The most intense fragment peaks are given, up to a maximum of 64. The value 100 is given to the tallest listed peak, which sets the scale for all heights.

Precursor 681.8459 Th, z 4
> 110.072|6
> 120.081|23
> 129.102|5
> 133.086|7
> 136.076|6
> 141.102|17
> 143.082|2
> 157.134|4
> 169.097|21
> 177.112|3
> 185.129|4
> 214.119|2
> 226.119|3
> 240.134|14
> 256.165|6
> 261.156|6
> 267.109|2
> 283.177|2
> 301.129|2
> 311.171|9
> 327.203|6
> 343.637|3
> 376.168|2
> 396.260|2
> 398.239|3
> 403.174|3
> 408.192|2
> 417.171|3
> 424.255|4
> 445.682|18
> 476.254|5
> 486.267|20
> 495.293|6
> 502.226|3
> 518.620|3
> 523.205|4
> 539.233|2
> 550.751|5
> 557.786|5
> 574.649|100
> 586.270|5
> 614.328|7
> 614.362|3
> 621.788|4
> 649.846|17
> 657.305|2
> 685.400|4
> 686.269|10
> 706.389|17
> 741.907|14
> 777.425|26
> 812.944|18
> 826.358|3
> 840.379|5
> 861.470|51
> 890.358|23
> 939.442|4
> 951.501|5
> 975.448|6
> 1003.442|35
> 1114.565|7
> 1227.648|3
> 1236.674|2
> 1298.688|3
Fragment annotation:
ion	m/z
y2 +NK	261.16
y4 +PQ	486.27
y5 +K	614.36
y6 +A	685.40
y8 +HE	951.50
y8^2	476.25
y9 +Y	1114.57
y9^2	557.79
y10 +I	1227.65
y10^2	614.33
y11 +A	1298.69
y11^2	649.85
y12^2 +L	706.39
y13^2 +A	741.91
y14^2 +A	777.43
y14^3	518.62
y15^2 +A	812.94
y16^2 +P	861.47
y16^3	574.65
b3 +YPF	408.19
b4 +M	539.23
b5 +M[+15.9949]	686.27
b7 +FG	890.36
b8 +L	1003.44
y1-18	129.10
b7-64	826.36
b8-64	939.44
a8	975.45
internal PA-28	141.10
internal AA	143.08
internal AL-28	157.13
internal PA	169.10
internal AL	185.13
internal AAA	214.12
internal PQ	226.12
internal PAA	240.13
internal AAL	256.17
internal HE	267.11
internal YH	301.13
internal PAAA	311.17
internal AAAL	327.20
internal PFM	376.17
internal PAAAL	424.26
internal PAAALA	495.29
internal PFMM[+15.9949]	523.21
Imm-H	110.07
Imm-F	120.08
Imm-Y	136.08
Putative peptide: YPFMM[+15.9949]FGLPAAALAIYHEAKPQNK
Chance of being right: 85%
Other candidates: PYFMM[+15.9949]FGLPAAALAIYHEAKPQNK [10%]
Two adjacent residues could be the other way round.
Modifications: oxidation on M5; Chemical formula: C128H190N30O32S2; Intensity explained: 89%; Bonds covered: 17 of 23; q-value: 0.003; Protein: PTS system glucose-specific EIICBA component (ptsG, P20166); Residues: 288-311; Organism: Bacillus subtilis; Precursor neutral mass: 2723.354 Da; Residues whose order the peaks leave open: Y1-F3, F6-G7, H17-E18, P21-Q22, N23-K24

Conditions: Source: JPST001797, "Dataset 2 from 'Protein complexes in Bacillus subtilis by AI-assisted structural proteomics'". Species: Bacillus subtilis subsp. subtilis str. 168. Sample details: strain: 168; material: cell debris (insoluble fraction); treatment: in-cell crosslinking with DSSO; fraction: SCX 8. Digest: trypsin. Instrument for these spectra: Q Exactive HF.